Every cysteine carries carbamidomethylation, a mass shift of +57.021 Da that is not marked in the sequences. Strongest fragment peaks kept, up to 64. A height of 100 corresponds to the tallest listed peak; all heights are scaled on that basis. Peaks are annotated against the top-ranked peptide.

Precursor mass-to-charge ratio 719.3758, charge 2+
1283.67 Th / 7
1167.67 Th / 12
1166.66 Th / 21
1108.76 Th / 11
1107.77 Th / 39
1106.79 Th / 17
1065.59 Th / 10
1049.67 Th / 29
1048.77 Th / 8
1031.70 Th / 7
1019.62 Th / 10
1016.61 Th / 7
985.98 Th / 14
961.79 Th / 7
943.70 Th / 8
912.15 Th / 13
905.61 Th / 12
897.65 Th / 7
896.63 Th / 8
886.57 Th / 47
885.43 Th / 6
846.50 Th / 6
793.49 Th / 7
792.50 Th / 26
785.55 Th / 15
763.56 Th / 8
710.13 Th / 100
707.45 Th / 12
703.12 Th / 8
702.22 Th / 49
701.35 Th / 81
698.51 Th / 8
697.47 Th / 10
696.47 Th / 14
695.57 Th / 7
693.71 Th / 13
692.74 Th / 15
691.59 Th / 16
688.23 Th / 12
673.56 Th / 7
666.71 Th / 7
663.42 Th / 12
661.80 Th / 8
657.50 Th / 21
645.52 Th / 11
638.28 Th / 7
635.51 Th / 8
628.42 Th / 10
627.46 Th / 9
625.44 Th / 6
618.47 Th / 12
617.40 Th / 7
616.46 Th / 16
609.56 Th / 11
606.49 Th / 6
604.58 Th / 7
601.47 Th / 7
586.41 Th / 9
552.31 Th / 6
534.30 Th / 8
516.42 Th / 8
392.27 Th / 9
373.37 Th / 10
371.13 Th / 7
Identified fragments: 373.37 y3; 586.41 y5; 657.50 y6; 785.55 y7; 886.57 y8; 1049.67 y9; 552.31 b5; 1065.59 b10; 1283.67 b12; 1031.70 y9-H2O; 371.13 b4-H2O; 534.30 b5-H2O; 635.51 b6-H2O; 763.56 b7-H2O; 710.13 parent-H2O²⁺
First choice: STSLYTQANVFAK[+8.0142]
Reliability: very strong
Molecular formula: C58[13C]6H100N14[15N]2O21
Calculated monoisotopic mass: 1436.7391 Da
Mass error: -1.4 ppm
Share of listed intensity explained: 31%
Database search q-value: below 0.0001
From protein: Protein translocase subunit SecA 1 (secA1, A6QF62)
Order taken from the database: S1-L4, N9-V10, F11-A12

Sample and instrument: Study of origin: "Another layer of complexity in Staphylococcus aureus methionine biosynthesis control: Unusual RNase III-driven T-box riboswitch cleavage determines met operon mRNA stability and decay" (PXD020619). The sample originates from Staphylococcus aureus subsp. aureus str. Newman. The digestion used trypsin. How were the ions fragmented? By CID. Low-resolution MS/MS; allow 0.5 m/z on fragment masses.